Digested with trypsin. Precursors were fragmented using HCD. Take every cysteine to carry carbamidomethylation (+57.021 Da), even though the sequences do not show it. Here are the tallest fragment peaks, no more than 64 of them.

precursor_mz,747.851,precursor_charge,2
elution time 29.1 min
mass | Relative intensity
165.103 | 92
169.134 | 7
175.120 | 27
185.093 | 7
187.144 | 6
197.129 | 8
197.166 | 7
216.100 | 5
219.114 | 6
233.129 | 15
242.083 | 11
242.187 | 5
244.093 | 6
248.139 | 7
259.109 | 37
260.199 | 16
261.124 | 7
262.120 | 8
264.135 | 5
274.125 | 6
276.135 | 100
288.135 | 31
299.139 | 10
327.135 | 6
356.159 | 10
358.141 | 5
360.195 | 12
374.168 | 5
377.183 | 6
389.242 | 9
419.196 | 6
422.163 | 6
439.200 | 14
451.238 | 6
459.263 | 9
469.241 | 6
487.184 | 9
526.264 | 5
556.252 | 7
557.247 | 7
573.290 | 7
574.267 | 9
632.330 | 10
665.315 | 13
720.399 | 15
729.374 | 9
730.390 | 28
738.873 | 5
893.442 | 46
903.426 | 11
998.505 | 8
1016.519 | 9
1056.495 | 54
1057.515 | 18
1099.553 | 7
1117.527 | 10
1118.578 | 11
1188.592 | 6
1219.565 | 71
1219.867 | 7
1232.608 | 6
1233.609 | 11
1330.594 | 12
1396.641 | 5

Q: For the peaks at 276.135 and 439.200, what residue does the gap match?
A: Gap of 163.065 observed, consistent with residue mass 163.063 for tyrosine (Y).

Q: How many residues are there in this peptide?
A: A total of 11 residues.

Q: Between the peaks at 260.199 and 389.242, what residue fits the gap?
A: It works out to 129.043, which fits glutamate (E) (residue mass 129.043).

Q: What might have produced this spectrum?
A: FQYYFNNEEIK
Certainty: 0.99
Other candidates: none

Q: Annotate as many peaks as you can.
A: int NE-CO 216.100, y2-H2O 242.187, int NE 244.093, a2 248.139, b2-NH3 259.109, y2 260.199, int FN 262.120, b2 276.135, int YY-CO 299.139, int YY 327.135, int NNE 358.141, y3 389.242, b3 439.200, int NNEE 487.184, y5 632.330, y10-H2O++ 665.315, y7 893.442, y9 1219.565, b10-H2O 1330.594

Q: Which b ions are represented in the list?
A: b2 and b3.

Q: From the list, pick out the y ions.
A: y2, y3, y5, y7 and y9.

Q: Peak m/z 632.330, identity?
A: The peak at m/z 632.330 belongs to y5, i.e. the last 5 residues (NEEIK), charge 1+.

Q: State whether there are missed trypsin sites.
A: None present.